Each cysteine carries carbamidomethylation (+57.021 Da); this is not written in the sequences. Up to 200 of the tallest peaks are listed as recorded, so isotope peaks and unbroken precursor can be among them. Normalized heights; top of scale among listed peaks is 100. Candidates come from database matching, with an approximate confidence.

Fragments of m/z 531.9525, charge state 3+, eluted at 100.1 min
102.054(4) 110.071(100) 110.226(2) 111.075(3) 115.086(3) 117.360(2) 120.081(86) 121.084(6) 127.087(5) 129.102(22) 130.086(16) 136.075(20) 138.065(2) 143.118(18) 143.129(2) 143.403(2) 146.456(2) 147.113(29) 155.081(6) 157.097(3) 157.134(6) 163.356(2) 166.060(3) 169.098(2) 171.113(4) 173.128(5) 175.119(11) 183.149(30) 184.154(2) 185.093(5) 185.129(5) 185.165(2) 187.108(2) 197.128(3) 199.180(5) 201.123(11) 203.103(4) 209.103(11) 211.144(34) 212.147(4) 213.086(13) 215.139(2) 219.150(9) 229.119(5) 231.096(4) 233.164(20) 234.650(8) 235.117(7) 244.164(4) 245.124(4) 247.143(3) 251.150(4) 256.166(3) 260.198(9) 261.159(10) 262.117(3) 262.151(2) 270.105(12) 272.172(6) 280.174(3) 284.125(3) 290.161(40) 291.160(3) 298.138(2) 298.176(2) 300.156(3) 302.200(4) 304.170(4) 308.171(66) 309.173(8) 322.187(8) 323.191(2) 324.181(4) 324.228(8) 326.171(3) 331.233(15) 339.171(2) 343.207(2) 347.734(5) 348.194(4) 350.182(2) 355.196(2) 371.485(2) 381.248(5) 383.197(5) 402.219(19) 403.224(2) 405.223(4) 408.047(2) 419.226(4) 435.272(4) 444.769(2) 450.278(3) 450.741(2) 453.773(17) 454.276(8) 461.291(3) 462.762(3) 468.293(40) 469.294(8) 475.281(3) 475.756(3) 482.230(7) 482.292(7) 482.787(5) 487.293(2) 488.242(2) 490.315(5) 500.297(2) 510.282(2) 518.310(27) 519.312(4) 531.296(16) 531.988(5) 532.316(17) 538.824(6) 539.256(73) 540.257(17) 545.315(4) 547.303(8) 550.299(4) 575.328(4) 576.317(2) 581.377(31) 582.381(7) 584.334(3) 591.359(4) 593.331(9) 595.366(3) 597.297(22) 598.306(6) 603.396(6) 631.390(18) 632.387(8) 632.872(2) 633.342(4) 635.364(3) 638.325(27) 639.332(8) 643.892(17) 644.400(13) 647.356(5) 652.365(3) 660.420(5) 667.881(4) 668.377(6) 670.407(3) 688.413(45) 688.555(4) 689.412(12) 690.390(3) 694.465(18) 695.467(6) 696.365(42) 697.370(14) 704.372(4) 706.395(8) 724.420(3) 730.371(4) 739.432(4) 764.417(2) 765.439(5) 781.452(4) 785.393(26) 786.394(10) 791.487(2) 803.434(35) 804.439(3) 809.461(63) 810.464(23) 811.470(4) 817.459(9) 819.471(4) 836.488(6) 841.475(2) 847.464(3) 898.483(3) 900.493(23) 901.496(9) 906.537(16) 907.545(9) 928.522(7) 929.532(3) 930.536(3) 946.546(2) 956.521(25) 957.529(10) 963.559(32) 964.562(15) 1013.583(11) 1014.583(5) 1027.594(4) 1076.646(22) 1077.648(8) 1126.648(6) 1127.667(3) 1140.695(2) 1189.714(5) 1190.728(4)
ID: DRPIDVLFVGGYSR
How sure: 99%
Modifications: none
Molecular formula: C72H112N20O21
Theoretical neutral mass: 1592.8311 Da
Bonds covered: 8 of 13
Annotated peaks: y1 (175.119) | y2 (262.151) | y4 (482.230) | y5 (539.256) | y6 (638.325) | y7 (785.393) | y8 (898.483) | b5 (597.297) | b6 (696.365) | b7 (809.461) | b7 2+ (405.223) | b8 (956.521) | y2-NH3 (245.124) | b11-H2O 2+ (576.317) | a7 (781.452) | a8 (928.522) | PID internal (326.171) | imm F (120.081) | imm Y (136.075) | imm F isotope (121.084) | y5 isotope (540.257) | b5 isotope (598.306) | y6 isotope (639.332) | b6 isotope (697.370) | y7 isotope (786.394) | b7 isotope (810.464) | b7 2nd isotope (811.470) | a8 isotope (929.532) | a8 2nd isotope (930.536) | b8 isotope (957.529)
Probably mixed in: GIHPLLGPDLLHALK, charge 3, m/z 531.99; its peaks: y1 (147.113) | b2 (171.113) | y2 (260.198) | b3 (308.171) | y3 (331.233) | y4 (468.293) | b5 (518.310) | y5 (581.377) | b6 (631.390) | b7 (688.413) | y6 (694.465) | b9 (900.493) | y8 (906.537) | y9 (963.559) | b10 (1013.583) | y10 (1076.646)

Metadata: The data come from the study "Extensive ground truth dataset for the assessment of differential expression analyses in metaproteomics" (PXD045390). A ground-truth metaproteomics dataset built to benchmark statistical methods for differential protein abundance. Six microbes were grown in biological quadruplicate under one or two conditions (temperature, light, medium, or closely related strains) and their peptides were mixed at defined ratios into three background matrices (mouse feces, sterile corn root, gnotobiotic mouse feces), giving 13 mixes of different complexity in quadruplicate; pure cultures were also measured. Digestion of the proteins employed trypsin. Run on Orbitrap Exploris 480, fragmented with HCD.